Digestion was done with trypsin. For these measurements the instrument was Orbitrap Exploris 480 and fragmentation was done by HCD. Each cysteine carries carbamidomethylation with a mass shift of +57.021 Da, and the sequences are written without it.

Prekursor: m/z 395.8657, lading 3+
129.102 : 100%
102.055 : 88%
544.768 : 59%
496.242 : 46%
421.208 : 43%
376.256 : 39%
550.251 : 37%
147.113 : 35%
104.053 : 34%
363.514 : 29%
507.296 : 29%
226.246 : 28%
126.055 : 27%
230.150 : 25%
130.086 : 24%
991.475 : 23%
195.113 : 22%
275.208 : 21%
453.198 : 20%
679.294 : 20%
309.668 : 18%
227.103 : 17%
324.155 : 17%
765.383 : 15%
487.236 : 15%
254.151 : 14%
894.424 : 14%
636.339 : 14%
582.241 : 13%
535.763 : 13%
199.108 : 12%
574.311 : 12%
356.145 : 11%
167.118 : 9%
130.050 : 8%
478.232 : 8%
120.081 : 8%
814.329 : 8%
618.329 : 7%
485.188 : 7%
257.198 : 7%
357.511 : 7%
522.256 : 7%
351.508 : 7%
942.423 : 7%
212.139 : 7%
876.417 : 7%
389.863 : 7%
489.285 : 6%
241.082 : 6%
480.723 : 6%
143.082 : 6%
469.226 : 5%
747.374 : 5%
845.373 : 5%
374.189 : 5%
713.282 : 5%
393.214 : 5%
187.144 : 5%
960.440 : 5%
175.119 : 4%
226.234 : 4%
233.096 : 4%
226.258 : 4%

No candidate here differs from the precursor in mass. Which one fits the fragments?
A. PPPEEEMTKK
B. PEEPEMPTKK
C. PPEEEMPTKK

Chosen: A (PPPEEEMTKK). Per candidate, the matched b and y ions number 15 for A, 9 for B and 11 for C.

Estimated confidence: 0.99
Fragment ions: 147.11: y1 | 275.21: y2 | 376.26: y3 | 507.30: y4 | 254.15: y4^2+ | 636.34: y5 | 765.38: y6 | 894.42: y7 | 991.48: y8 | 496.24: y8^2+ | 544.77: y9^2+ | 363.51: y9^3+ | 195.11: b2 | 421.21: b4 | 550.25: b5 | 679.29: b6 | 129.10: y1-H2O | 130.09: y1-NH3 | 257.20: y2-H2O | 489.29: y4-H2O | 618.33: y5-H2O | 309.67: y5-H2O^2+ | 747.37: y6-H2O | 374.19: y6-H2O^2+ | 876.42: y7-H2O | 487.24: y8-H2O^2+ | 535.76: y9-H2O^2+ | 167.12: a2 | 393.21: a4 | 522.26: a5 | 389.86: p-H2O^3+ | 199.11: PE-CO internal | 212.14: TK-H2O internal | 227.10: PE internal | 230.15: TK internal | 233.10: MT internal | 324.16: PPE internal | 356.15: PEE internal | 453.20: PPEE internal | 485.19: PEEE internal | 582.24: PPEEE internal | 713.28: PPEEEM internal | 102.06: Imm-E | 104.05: Imm-M